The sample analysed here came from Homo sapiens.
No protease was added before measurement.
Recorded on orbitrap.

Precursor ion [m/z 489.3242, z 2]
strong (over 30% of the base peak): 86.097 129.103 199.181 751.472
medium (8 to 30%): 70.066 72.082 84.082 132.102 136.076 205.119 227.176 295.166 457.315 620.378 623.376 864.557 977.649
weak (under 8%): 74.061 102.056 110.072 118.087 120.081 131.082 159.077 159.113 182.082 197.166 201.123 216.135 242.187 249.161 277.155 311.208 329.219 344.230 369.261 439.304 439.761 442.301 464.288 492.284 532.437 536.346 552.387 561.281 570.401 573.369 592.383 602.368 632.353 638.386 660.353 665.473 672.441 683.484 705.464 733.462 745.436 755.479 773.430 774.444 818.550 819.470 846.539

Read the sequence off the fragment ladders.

The precursor, m/z 489.3242 with charge state 2+, has neutral mass 976.634 Da.

y series, C-terminal residue first, counted from water plus a proton (19.018):
y1 132.102: +113.084 = L/I
y2 295.166: +163.064 = Y
y4 536.346: +241.180 = maybe K + L/I; order not shown
y5 623.376: +87.030 = S
y6 751.472: +128.096 = K
y7 864.557: +113.085 = L/I
Intact peptide (MH+) less the final y ion: 113.08 = L/I

Stepping through the b ions from the N-terminus, beginning from a proton (1.007):
b2 227.176: +226.169 = perhaps L/I + L/I
b4 442.301: +215.125 = maybe K + S; order not shown
b5 570.401: +128.100 = K
b6 683.484: +113.083 = L/I
b7 846.539: +163.055 = Y
Last b ion to whole peptide (MH+, less water): 113.09 = L/I

The sequence assigned to this spectrum is LLKSKLYL, and its computed mass is 976.632 Da. Telling L from I takes more than these masses.

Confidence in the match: 0.99
Identified fragments: 86.097 (immonium L/I); 199.181 (a2); 751.472 (y6); 136.076 (immonium Y); 623.376 (y5); 84.082 (immonium K-NH3); 864.557 (y7); 295.166 (y2); 227.176 (b2); 132.102 (y1); 457.315 (internal LKSK); 733.462 (y6-H2O); 216.135 (internal KS); 329.219 (internal LKS); 492.284 (internal SKLY); 344.230 (internal KSK); 818.550 (a7); 242.187 (internal LK); 570.401 (b5); 536.346 (y4); 683.484 (b6); 311.208 (internal LKS-H2O); 665.473 (b6-H2O); 846.539 (b7); 552.387 (b5-H2O); 277.155 (y2-H2O); 442.301 (b4)